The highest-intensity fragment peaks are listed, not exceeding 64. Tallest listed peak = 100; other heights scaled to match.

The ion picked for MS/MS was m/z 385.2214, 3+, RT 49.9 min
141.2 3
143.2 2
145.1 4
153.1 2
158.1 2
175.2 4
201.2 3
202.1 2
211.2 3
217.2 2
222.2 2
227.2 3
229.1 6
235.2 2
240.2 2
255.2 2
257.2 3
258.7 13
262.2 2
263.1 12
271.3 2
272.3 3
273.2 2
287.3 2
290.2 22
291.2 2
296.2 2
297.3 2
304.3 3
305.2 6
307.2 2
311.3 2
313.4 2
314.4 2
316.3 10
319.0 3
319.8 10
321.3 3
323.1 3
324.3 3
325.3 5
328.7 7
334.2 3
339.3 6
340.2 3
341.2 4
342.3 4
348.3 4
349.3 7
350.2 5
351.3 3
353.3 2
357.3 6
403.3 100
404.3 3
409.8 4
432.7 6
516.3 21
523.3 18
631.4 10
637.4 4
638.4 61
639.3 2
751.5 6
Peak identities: 403.3 is y3, 638.4 is b3, 290.2 is y2, 516.3 is y4, 523.3 is b2, 258.7 is y4^2, 631.4 is y5, 316.3 is y5^2, 319.8 is b3^2, 751.5 is b4, 175.2 is y1, 404.3 is y3 M+1, 639.3 is b3 M+1
Assignment: (+304.21)-AFDIIDR (99%)
Formula: C45[13C]7H84N13[15N]O15; Calculated monoisotopic mass: 1152.6446 Da; Backbone bonds with an ion: 5 of 6; Measured neutral mass: 1152.642 Da

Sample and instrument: The biological material was derived from Rattus rattus. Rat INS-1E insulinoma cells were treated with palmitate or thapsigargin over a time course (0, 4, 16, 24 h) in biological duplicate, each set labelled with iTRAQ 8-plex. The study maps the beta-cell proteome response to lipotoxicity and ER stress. Recorded for this sample: material: INS-1E insulinoma cells; strain: INS-1E. The proteins were cleaved with trypsin. Instrument and fragmentation method: LTQ Orbitrap Velos, CID. Fragment masses are of low resolution, good to about 0.5 m/z.